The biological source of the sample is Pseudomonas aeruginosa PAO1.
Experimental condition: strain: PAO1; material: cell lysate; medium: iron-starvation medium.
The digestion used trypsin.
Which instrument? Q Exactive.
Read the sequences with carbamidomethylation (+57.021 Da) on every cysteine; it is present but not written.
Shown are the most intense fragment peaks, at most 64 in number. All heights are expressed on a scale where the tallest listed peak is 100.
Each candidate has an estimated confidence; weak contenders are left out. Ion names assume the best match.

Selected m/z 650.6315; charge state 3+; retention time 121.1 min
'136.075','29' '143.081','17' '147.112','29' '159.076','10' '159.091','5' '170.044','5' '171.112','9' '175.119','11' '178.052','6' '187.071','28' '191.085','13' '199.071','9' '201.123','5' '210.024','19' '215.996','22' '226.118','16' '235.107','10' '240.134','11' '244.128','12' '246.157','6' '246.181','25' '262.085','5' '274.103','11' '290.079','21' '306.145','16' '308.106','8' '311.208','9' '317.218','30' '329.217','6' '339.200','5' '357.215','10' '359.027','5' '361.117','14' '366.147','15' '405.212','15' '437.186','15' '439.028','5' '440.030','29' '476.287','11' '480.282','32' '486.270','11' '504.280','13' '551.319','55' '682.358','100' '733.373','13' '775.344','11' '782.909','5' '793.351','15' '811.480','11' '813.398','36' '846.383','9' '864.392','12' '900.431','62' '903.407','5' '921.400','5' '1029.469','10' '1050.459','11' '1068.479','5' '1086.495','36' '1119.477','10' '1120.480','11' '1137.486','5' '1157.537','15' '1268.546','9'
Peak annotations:
136.075 Imm-Y
147.112 y1+
159.076 internal GE-CO
171.112 internal AV
187.071 internal GE
201.123 internal SL
226.118 b3-H2O+
235.107 internal AY
244.128 b3+
246.181 y2+
262.085 internal CE-CO
274.103 internal GES
290.079 internal CE
306.145 internal AYA
308.106 internal FC
317.218 y3+
329.217 a4+
339.200 b4-H2O+
357.215 b4+
361.117 internal CEA
366.147 internal MAY
405.212 internal GSLF
437.186 internal MAYA
476.287 a5+
480.282 y4+
486.270 b5-H2O+
504.280 b5+
551.319 y5+
682.358 y6+
775.344 b7-H2O+
793.351 b7+
813.398 y7+
846.383 b8-H2O+
864.392 b8+
900.431 y8+
903.407 b9-H2O+
921.400 b9+
1029.469 y9+
1050.459 b10+
1068.479 y10-H2O+
1086.495 y10+
1119.477 b11-H2O+
1120.480 b11-H2O+ 13C
1137.486 b11+
1157.537 y11+
Leading candidate: VGSLFCEAGESMMAYAVK (99%)
PTMs: only the fixed ones | Formula: C84H132N20O27S3 | Calculated mass: 1948.8733 Da | Precursor mass error: -0.3 ppm | Matched intensity: 80% | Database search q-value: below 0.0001 | Taxon: Pseudomonas aeruginosa